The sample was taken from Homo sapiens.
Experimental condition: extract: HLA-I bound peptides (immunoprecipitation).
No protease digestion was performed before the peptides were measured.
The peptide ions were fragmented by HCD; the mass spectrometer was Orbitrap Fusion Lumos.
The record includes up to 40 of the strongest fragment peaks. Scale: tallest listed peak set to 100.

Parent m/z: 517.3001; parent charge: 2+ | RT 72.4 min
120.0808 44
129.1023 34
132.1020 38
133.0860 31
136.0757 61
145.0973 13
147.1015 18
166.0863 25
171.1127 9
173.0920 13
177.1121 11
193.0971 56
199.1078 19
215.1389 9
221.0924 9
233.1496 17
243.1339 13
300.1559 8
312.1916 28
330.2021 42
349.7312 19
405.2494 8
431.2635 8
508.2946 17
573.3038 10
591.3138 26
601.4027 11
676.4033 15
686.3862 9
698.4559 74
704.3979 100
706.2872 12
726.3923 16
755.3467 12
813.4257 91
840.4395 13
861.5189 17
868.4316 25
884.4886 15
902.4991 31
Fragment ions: 132.1020 (y1) | 233.1496 (y2) | 330.2021 (y3) | 405.2494 (b3) | 591.3138 (b5) | 704.3979 (b6) | 902.4991 (b8) | 215.1389 (y2-H2O) | 312.1916 (y3-H2O) | 573.3038 (b5-H2O) | 686.3862 (b6-H2O) | 884.4886 (b8-H2O) | 676.4033 (a6) | 508.2946 (parent-H2O²⁺) | 300.1559 (internal-LAD) | 136.0757 (imm Y)
Top hit: KYLADLPTL - very high, 99%
PTMs: none; Elemental formula: C49H80N10O14; Theoretical neutral mass: 1032.5855 Da; Error: +0.1 ppm; Matched intensity: 42%; Source protein: Centrosomal protein of 85 kDa-like (CEP85L, Q5SZL2); Position in protein: 513-521; Protein's organism: Homo sapiens; Measured neutral mass: 1032.586 Da; Residues the ladder does not order: K1-L3, A4-D5
Apparently also in the isolation window: GYSSRFGLF/2 at m/z 517.26, with 166.0863 (y1) | 221.0924 (b2) | 726.3923 (y6) | 755.3467 (b7) | 813.4257 (y7) | 868.4316 (b8)